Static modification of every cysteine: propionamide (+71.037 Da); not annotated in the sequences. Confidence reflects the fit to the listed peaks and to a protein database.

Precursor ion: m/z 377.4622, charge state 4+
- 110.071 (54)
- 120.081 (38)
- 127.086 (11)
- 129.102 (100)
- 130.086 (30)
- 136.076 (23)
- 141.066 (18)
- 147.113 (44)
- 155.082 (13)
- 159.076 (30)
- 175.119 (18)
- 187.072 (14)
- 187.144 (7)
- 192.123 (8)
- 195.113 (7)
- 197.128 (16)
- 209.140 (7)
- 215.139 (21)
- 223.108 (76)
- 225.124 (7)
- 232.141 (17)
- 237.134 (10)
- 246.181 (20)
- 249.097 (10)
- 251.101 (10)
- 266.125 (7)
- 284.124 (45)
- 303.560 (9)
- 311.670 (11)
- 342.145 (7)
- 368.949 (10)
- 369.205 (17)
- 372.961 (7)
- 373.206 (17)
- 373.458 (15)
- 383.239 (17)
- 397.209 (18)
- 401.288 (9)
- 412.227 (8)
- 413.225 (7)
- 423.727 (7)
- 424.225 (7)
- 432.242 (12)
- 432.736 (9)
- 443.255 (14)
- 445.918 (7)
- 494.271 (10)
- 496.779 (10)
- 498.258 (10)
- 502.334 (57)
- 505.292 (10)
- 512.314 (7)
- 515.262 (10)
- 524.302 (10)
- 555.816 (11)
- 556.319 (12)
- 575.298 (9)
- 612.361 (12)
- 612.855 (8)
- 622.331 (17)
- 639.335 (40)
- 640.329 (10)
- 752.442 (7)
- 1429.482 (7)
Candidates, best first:
1. PGELTKELQQHVK (99%)
Mods: none | Calculated monoisotopic mass: 1505.8202 Da | Precursor mass error: -0.3 ppm | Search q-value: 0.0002 | Protein: Acyl-coenzyme A synthetase ACSM1, mitochondrial (ACSM1, Q9BEA2) | Location: 526-538 | Species: Bos taurus | Precursor neutral mass: 1505.820 Da | Specificity: one end was not made by the enzyme | Residues whose order the peaks leave open: P1-G2, K6-E7, L8-Q10
Fragment annotation: 110.071 (immonium H), 127.086 (a2), 129.102 (y1-H2O), 130.086 (y1-NH3), 147.113 (y1), 155.082 (b2), 192.123 (y3 2+), 246.181 (y2), 284.124 (b3), 311.670 (y5-NH3 2+), 372.961 (p-H2O 4+), 373.206 (p-NH3 4+), 373.458 (p-NH3 4+ 13C), 383.239 (y3), 397.209 (b4), 432.242 (y7-H2O 2+), 432.736 (y7-NH3 2+), 494.271 (y4-NH3), 496.779 (y8-NH3 2+), 498.258 (b5), 505.292 (y8 2+), 555.816 (y9 2+), 556.319 (y9 2+ 13C), 612.361 (y10 2+), 622.331 (y5-NH3), 752.442 (y6)

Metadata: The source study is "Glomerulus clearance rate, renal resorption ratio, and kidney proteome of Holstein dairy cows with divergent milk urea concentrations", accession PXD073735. Sample origin: Bos taurus. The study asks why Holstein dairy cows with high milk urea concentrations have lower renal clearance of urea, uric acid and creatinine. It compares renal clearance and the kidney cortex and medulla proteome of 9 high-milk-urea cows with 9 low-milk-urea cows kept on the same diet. Recorded for this sample: strain: German Holstein; material: kidney cortex and medulla; medium: total mixed ration, 15% crude protein. Digested with trypsin. The instrument in this experiment was Q Exactive HF.